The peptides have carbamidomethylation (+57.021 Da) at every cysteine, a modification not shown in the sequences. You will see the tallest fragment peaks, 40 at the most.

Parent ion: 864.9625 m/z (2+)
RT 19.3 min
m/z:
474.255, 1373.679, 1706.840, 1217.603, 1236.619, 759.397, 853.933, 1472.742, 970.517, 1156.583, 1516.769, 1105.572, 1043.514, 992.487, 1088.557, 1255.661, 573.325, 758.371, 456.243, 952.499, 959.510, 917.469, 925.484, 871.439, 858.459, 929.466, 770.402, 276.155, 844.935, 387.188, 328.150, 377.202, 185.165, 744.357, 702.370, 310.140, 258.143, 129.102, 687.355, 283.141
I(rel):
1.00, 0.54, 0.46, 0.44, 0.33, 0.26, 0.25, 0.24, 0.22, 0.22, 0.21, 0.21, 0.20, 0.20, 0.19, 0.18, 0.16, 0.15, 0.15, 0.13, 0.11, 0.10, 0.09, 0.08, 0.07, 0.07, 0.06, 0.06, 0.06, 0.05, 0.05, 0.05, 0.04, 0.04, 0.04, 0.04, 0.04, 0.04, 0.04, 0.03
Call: IVNGKEETVWVPTEK
Conf.: 0.99
Molecular formula: C78H125N19O25
Precursor mass error: +0.6 ppm
Bonds covered: 10 of 14
From protein: Alpha-1,4 glucan phosphorylase (PPAR00522_LOCUS10682, A0A7S0V133)
Observed mass: 1727.910 Da
Residues the ladder does not order: I1-V2, N3-K5, E14-K15
Fragment assignments: 129.102: y1-H2O | 185.165: a2 | 258.143: y2-H2O | 276.155: y2 | 310.140: int. PTE-H2O | 328.150: int. PTE | 377.202: y3 | 387.188: int. KEE | 456.243: y4-H2O | 474.255: y4 | 573.325: y5 | 759.397: y6 | 770.402: b7 | 858.459: y7 | 871.439: b8 | 952.499: b9-H2O | 959.510: y8 | 970.517: b9 | 1088.557: y9 | 1156.583: b10 | 1217.603: y10 | 1255.661: b11 | 1516.769: y13

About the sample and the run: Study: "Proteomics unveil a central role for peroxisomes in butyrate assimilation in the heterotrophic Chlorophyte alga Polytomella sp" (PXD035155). Sample species: Polytomella sp. SAG 198.80. Sample conditions: strain: SAG 198.80; material: cells; medium: HBP medium with butyrate (1 gC/L); time: exponential growth phase. The proteins had been digested by trypsin. Data acquired on Q Exactive HF.